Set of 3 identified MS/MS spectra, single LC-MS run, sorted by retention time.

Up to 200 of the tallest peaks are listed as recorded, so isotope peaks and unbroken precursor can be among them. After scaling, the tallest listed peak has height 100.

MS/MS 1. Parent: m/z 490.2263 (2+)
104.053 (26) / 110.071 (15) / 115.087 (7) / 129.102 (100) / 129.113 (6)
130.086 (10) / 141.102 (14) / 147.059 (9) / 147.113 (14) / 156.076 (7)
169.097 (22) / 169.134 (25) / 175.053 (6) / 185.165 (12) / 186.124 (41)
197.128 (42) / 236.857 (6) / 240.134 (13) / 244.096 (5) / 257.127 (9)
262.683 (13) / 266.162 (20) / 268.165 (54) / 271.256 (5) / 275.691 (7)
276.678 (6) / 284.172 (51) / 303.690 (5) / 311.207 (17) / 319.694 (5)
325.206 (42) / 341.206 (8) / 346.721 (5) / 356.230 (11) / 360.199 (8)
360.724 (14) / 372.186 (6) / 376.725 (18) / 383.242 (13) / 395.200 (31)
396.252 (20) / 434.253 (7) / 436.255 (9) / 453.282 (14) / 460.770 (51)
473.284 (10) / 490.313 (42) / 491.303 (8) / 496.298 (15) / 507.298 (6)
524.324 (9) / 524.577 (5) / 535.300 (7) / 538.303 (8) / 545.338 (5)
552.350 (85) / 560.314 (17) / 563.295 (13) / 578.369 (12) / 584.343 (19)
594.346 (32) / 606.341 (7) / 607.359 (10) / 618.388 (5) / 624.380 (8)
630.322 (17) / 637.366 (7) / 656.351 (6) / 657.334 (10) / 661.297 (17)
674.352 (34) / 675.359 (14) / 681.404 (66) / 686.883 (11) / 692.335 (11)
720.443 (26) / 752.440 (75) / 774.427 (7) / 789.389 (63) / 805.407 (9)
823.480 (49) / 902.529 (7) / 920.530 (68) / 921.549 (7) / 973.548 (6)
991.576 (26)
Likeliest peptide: ACMNSLNAR (0.90)
Chemical formula: C37H66N14O13S2; Monoisotopic mass: 978.4375 Da; Measured neutral mass: 978.438 Da
Fragment ions: y(6) (674.352) | M immonium (104.053) | y(5) (560.314) | y(6) M+1 (675.359) | y(4) (473.284) | y(6)-NH3 (657.334) | y(7) (805.407) | a(2) (147.059) | y(3) (360.199) | y(6)-H2O (656.351) | b(2) (175.053) | R immonium (129.113)

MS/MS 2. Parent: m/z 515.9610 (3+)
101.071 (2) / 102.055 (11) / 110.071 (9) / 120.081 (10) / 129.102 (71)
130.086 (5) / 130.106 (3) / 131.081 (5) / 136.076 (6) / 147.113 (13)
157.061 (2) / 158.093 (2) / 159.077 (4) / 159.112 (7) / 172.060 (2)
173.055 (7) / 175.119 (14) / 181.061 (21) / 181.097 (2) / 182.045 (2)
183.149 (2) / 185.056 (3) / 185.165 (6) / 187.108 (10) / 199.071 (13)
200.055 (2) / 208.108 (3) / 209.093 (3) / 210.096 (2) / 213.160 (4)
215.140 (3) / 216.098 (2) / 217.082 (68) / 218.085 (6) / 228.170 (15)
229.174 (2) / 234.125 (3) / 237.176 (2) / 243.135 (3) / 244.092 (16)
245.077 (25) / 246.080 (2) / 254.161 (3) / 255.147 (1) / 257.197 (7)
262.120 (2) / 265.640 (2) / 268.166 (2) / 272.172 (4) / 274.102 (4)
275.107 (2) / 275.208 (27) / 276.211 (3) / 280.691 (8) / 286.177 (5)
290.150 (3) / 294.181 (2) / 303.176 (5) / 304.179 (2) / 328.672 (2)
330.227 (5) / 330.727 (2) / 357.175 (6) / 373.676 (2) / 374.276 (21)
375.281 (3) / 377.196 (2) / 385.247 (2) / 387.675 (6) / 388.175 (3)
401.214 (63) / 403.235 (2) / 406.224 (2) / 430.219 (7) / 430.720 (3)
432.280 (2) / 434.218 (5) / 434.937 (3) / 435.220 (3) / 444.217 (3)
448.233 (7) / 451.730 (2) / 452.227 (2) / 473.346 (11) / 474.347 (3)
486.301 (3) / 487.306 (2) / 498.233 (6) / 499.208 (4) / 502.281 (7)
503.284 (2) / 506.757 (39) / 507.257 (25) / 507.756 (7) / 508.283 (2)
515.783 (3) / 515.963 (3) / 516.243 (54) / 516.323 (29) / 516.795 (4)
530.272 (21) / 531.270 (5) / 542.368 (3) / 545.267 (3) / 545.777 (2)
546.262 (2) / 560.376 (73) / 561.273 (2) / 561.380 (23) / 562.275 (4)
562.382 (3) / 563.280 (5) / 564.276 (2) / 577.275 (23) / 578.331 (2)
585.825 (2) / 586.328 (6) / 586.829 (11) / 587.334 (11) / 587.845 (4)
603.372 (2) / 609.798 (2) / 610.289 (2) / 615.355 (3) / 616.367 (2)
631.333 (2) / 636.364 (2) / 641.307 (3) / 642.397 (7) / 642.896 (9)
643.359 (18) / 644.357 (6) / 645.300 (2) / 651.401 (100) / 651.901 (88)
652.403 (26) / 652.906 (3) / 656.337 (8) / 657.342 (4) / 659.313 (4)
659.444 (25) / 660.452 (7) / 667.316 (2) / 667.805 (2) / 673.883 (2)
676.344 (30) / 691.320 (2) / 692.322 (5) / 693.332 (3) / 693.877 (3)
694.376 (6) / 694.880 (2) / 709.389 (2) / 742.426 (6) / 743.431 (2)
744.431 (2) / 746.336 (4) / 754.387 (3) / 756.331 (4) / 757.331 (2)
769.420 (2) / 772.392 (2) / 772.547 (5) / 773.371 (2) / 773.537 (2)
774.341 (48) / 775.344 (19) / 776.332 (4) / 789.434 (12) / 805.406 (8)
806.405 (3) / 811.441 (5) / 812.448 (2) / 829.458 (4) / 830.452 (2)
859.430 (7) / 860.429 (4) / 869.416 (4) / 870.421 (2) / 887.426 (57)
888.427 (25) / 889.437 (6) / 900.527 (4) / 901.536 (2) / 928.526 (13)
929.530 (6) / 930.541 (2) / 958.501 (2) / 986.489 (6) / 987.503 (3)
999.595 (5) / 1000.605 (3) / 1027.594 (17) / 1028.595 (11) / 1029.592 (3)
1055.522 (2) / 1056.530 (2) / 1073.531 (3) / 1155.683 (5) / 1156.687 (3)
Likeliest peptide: DEPRFELVSVVKK (0.99)
Chemical formula: C70H116N18O21; Monoisotopic mass: 1544.8562 Da; Measured neutral mass: 1544.861 Da
Fragment ions: y(11)++ (651.401) | y(11)++ M+1 (651.901) | y(5) (560.376) | y(1)-H2O (129.102) | a(2) (217.082) | b(7) (887.426) | b(6) (774.341) | y(2) (275.208) | y(11)++ M+2 (652.403) | b(7) M+1 (888.427) | b(2) (245.077) | y(6) (659.444) | y(5) M+1 (561.380) | int. EPRF (530.272) | y(3) (374.276) | b(6) M+1 (775.344) | int. PRFEL (643.359) | int. VK (228.170) | y(1) (147.113) | y(4) (473.346) | E immonium (102.055) | int. VS (187.108) | F immonium (120.081) | y(11)-H2O++ M+1 (642.896) | y(5)++ (280.691) | y(6) M+1 (660.452) | y(11)-H2O++ (642.397) | y(2)-H2O (257.197) | a(7) (859.430) | int. VS-CO (159.112) | b(8) (986.489) | int. LV-CO (185.165) | int. PRFELV (742.426) | b(6)++ (387.675) | b(7) M+2 (889.437) | a(2) M+1 (218.085) | b(4) (498.233) | y(6)++ (330.227) | int. VSV (286.177) | y(1)-NH3 (130.086) | int. LV (213.160) | b(7)-H2O (869.416) | a(7) M+1 (860.429) | b(6)-H2O (756.331) | y(1)-H2O M+1 (130.106) | b(7)++ (444.217) | int. PR (254.161) | int. EL (243.135) | y(11)++ M+3 (652.906) | y(5)-H2O (542.368) | y(2) M+1 (276.211) | int. EL-CO (215.140) | b(9) (1073.531) | y(3) M+1 (375.281) | y(4) M+1 (474.347) | prec+++ (515.963) | b(6)++ M+1 (388.175) | y(5) M+2 (562.382) | a(8) (958.501) | b(9)-H2O (1055.522) | b(6)-H2O M+1 (757.331) | b(7)-H2O M+1 (870.421) | int. VSV-H2O (268.166) | int. RF (304.179) | int. PRFELV M+1 (743.431) | y(6)++ M+1 (330.727) | int. VSVV (385.247) | y(4)++ (237.176) | b(2) M+1 (246.080) | int. PRFELV M+2 (744.431) | b(5) (645.300) | b(9)-H2O M+1 (1056.530) | int. VK M+1 (229.174)

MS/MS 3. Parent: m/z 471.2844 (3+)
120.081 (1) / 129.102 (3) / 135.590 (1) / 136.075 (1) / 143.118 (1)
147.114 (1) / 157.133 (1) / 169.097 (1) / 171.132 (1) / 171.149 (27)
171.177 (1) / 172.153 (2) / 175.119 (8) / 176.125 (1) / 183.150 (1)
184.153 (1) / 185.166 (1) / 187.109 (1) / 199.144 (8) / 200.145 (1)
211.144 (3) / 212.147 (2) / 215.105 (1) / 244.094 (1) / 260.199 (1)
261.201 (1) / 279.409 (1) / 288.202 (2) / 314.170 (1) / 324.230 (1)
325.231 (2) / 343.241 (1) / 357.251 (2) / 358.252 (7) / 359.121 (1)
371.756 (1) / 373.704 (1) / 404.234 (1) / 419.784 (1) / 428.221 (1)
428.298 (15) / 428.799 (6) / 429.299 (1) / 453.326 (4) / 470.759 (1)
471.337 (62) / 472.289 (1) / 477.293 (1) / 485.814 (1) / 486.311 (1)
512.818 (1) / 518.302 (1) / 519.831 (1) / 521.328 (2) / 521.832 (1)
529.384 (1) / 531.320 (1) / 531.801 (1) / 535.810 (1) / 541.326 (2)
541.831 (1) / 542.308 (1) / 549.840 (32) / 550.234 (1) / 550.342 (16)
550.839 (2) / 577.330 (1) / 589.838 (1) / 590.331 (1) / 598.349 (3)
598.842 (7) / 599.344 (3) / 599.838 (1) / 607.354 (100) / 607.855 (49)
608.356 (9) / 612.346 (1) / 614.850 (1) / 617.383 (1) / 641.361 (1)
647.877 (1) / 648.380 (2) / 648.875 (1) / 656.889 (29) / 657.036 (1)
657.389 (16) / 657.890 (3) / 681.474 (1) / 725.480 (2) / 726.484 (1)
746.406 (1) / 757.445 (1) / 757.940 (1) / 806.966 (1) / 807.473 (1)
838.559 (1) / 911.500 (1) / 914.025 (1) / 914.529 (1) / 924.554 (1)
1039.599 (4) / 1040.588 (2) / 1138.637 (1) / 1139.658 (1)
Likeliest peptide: VVDGADIGRLLKR (0.99)
Chemical formula: C61H110N20O18; Monoisotopic mass: 1410.8307 Da; Measured neutral mass: 1410.831 Da
Fragment ions: y(11)++ (607.354) | y(11)++ M+1 (607.855) | y(10)++ (549.840) | y(12)++ (656.889) | a(2) (171.149) | y(10)++ M+1 (550.342) | y(12)++ M+1 (657.389) | y(7)++ (428.298) | y(11)++ M+2 (608.356) | b(2) (199.144) | y(1) (175.119) | y(11)-NH3++ (598.842) | y(7)++ M+1 (428.799) | y(12)++ M+2 (657.890) | y(11)-NH3++ M+1 (599.344) | y(11)-H2O++ (598.349) | y(10)++ M+2 (550.839) | y(12)-NH3++ (648.380) | y(6)-NH3 (725.480) | a(2) M+1 (172.153) | y(10)-NH3++ (541.326) | y(9)++ (521.328) | y(8)++ (485.814) | y(12)-H2O++ (647.877) | int. DGAD (359.121) | b(3) (314.170) | y(4) (529.384) | y(10)-NH3++ M+1 (541.831) | y(5)++ (343.241) | int. DGA (244.094) | y(6)++ (371.756) | y(7)++ M+2 (429.299) | y(8)++ M+1 (486.311) | y(7)-NH3++ (419.784) | y(6)-NH3 M+1 (726.484) | y(9)-NH3++ (512.818) | y(9)++ M+1 (521.832) | y(7)-NH3 (838.559) | y(8)-NH3++ (477.293)

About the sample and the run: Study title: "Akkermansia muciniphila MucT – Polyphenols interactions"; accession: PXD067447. Species sampled: Akkermansia muciniphila ATCC BAA-835. Sample details: strain: MucT (ATCC BAA-835); material: cells; medium: basal medium; treatment: vehicle control; time: 21 h. Enzyme: trypsin. Fragmentation: HCD; instrument: Orbitrap Exploris 480.